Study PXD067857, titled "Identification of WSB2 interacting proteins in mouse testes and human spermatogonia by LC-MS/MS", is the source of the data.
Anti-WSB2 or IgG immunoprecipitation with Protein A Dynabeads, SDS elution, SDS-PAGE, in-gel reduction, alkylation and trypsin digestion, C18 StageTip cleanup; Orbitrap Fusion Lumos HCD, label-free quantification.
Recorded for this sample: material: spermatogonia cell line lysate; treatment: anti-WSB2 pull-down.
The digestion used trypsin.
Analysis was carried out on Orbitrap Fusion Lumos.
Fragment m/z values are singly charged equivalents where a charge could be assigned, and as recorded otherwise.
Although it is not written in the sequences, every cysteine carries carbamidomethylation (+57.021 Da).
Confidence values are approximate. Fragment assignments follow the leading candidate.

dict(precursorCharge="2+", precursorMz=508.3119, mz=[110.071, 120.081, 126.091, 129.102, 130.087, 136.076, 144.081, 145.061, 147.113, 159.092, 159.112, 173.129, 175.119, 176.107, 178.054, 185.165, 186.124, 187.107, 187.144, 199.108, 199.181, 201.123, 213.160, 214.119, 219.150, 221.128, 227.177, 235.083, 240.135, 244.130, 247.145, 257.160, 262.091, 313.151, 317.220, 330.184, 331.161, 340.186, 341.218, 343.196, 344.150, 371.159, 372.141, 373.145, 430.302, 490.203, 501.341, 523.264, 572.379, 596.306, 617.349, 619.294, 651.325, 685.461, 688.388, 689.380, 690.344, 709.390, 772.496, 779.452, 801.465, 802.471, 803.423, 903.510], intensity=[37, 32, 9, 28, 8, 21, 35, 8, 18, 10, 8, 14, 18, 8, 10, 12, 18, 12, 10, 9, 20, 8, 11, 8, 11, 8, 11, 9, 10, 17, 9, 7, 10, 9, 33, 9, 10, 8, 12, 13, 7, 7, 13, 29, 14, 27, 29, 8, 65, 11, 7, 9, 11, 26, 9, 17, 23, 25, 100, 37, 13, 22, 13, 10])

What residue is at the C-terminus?
Lysine, symbol K.

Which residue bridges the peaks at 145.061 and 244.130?
A gap of 99.069 fits valine (V), residue mass 99.068.

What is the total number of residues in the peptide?
Residues: 10.

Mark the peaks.
126.091 immonium K(ac)-NH3 | 129.102 y1-H2O | 130.087 y1-NH3 | 145.061 b2 | 147.113 y1 | 244.130 b3 | 313.151 b4-H2O | 317.220 y2 | 331.161 b4 | 343.196 internal SLAA | 430.302 y3 | 501.341 y4 | 572.379 y5 | 685.461 y6 | 772.496 y7

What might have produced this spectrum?
SGVSLAALK[Acetyl]K
Reliability: 0.90

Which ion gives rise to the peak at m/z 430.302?
The identity of the m/z 430.302 peak is y3: the last 3 residues (LKK), charge 1+.

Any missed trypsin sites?
It has none.

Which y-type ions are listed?
y1, y2, y3, y4, y5, y6 and y7.